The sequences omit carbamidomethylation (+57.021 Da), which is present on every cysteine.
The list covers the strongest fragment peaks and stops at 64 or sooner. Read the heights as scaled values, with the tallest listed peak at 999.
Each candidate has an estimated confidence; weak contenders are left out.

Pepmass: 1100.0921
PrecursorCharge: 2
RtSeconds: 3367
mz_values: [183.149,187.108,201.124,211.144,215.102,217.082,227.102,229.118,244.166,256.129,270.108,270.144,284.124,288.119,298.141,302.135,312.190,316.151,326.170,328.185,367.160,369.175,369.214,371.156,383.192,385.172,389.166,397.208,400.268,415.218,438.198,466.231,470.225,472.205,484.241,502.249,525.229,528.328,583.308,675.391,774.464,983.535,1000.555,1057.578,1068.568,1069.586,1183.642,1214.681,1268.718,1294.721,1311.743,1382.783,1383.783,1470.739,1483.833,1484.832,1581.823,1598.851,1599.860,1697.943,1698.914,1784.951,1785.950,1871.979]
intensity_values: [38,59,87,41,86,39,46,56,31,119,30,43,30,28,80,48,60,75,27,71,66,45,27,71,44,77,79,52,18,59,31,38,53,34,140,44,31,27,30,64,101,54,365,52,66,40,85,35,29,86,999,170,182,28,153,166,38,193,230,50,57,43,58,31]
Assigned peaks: 244.17 y2 +PK; 400.27 y3 +R; 528.33 y4 +Q; 675.39 y5 +F; 774.46 y6 +V; 1000.56 y8 +PE; 1214.68 y10 +IT; 1311.74 y11 +P; 1382.78 y12 +A; 1483.83 y13 +T; 1598.85 y14 +D; 1697.94 y15 +V; 1784.95 y16 +S; 1871.98 y17 +S; 215.10 b2 +VD; 328.19 b3 +I; 415.22 b4 +S; 502.25 b5 +S; 983.54 y8-17; 1294.72 y11-17; 1581.82 y14-17; 397.21 b4-18; 484.24 b5-18; 583.31 b6-18; 187.11 a2; 183.15 internal-PI-28; 201.12 internal-IS; 211.14 internal-PI; 217.08 internal-DT; 227.10 internal-PE; 229.12 internal-DI; 270.11 internal-DTA-18; 270.14 internal-TAP; 284.12 internal-SVD-18; 288.12 internal-DTA; 298.14 internal-DIS-18; 302.14 internal-SVD; 312.19 internal-PIT; 316.15 internal-DIS; 326.17 internal-PEV; 385.17 internal-DTAP; 389.17 internal-SSVD; 1383.78 y12 M+1; 1484.83 y13 M+1; 1599.86 y14 M+1; 1785.95 y16 M+1
Candidate peptides: {"VDISSVDTAPITPEVFQRPK": "99%"}
Formula: C98H159N25O32
Error: +5.2 ppm
Explained intensity: 83%
Backbone bonds with an ion: 15 of 19
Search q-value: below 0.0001

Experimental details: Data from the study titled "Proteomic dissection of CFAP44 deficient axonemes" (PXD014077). The material is from Leishmania mexicana MHOM/GT/2001/U1103. The study asks how loss of the axonemal protein CFAP44 changes the protein composition of the Leishmania mexicana flagellar axoneme. Flagellar skeletons were purified from CFAP44 knockout promastigotes and the parental Cas9 T7 line and compared by label-free quantitative proteomics. Cleavage enzyme: trypsin. The mass spectrometer used was Q Exactive, with HCD as the fragmentation method.